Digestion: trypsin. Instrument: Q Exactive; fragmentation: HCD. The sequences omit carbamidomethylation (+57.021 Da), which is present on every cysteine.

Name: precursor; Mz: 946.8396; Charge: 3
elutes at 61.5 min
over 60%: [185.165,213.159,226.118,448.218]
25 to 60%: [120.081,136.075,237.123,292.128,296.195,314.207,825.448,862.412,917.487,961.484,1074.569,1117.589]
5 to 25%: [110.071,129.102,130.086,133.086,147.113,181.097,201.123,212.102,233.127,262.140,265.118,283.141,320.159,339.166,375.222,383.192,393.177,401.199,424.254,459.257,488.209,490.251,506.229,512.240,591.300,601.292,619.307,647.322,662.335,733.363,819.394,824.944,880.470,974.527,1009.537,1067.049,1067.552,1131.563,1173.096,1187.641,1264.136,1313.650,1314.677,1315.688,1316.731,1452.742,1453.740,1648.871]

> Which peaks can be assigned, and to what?
y(1) = 147.113; y(2) = 262.140; y(3) = 375.222; y(4) = 490.251; y(5) = 591.300; y(6) = 662.335; y(7) = 733.363; y(8) = 862.412; y(9) = 961.484; y(10) = 1074.569; y(11) = 1187.641; y(12) = 1315.688; y(13) = 1452.742; y(15) = 1648.871; y(15)++ = 824.944; y(17)++ = 917.487; y(19)++ = 1009.537; y(20)++ = 1067.049; y(21)++ = 1117.589; y(24)++ = 1313.650; b(2) = 213.159; b(3) = 314.207; y(1)-H2O = 129.102; y(1)-NH3 = 130.086; y(16)-NH3++ = 880.470; y(22)-NH3++ = 1173.096; b(3)-H2O = 296.195; b(4)-H2O = 459.257; a(2) = 185.165; internal VT = 201.123; internal QP = 226.118; internal TY-CO = 237.123; internal TY = 265.118; internal GQP = 283.141; internal YQ = 292.128; internal TYQ = 393.177; internal TDAL = 401.199; Imm-H = 110.071; Imm-Y = 136.075; y(15)++ isotope = 825.448; y(20)++ isotope = 1067.552; y(13) isotope = 1453.740

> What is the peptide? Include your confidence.
LVTYQTDALGQPVHQILVEAATDIDK, 99%